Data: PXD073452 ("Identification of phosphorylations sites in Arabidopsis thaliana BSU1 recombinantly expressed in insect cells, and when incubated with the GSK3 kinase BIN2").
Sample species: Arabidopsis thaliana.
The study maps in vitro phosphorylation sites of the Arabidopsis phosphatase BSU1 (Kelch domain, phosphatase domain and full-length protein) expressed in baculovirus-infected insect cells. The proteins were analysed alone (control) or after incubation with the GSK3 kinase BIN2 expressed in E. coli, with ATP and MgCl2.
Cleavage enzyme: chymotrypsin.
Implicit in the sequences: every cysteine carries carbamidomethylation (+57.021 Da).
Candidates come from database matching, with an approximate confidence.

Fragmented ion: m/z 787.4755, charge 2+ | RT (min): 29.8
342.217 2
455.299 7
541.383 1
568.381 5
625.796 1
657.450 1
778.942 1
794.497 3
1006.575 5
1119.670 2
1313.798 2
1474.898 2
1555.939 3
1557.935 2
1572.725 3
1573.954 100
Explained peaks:
mz,ion
1573.954,p
455.299,b4
1006.575,y8
568.381,b5
794.497,y6
1474.898,y12
1119.670,y9
342.217,b3
657.450,y5
Shortlist:
  VNKLIPDHIKRQL	90%
Mods: none | Mass error: -6.3 ppm | Matched intensity: 90% | Backbone bonds with an ion: 6 of 12 | Neutral mass: 1572.936 Da | Order not shown by the fragments: N2-K3, P6-D7, I9-L13